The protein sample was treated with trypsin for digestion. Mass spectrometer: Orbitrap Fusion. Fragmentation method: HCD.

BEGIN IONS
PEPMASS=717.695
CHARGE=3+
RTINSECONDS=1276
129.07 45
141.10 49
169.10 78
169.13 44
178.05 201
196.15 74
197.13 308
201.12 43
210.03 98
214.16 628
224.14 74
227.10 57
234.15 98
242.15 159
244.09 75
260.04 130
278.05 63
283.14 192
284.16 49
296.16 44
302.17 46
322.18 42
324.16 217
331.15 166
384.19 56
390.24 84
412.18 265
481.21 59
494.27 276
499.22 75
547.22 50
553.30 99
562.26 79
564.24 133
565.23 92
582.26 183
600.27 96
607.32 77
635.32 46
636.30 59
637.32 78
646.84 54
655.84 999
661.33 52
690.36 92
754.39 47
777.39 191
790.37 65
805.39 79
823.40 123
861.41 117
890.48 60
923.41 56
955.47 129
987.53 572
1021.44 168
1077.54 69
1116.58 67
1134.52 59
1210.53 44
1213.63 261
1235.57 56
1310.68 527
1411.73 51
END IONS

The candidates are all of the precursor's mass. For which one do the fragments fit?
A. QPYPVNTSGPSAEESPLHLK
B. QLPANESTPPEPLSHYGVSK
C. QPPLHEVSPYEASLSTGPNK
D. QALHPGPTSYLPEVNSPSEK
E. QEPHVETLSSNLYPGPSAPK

Candidate B. Matched b and y ion counts: 0 for A, 16 for B, 0 for C, 0 for D and 0 for E.

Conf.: high, 99%
Explained peaks:
- y_2, 234.15
- y_4, 390.24
- y_5, 553.30
- y_6, 690.36
- y_7, 777.39
- y_8, 890.48
- y_9, 987.53
- y_9++, 494.27
- y_10, 1116.58
- y_11, 1213.63
- y_11++, 607.32
- y_12, 1310.68
- y_12++, 655.84
- y_13, 1411.73
- y_18++, 955.47
- y_18+++, 637.32
- b_2, 242.15
- y_12-H2O++, 646.84
- b_2-H2O, 224.14
- b_3-NH3, 322.18
- b_6-H2O, 635.32
- b_6-NH3, 636.30
- b_8-H2O, 823.40
- a_2, 214.16
- int. PA-CO, 141.10
- int. PA, 169.10
- int. LS, 201.12
- int. PE, 227.10
- int. NE, 244.09
- int. PAN, 283.14
- int. TPP, 296.16
- int. PPE, 324.16
- int. PANE, 412.18
- int. PANES, 499.22
- int. PANEST, 600.27
- int. PEPLSH, 661.33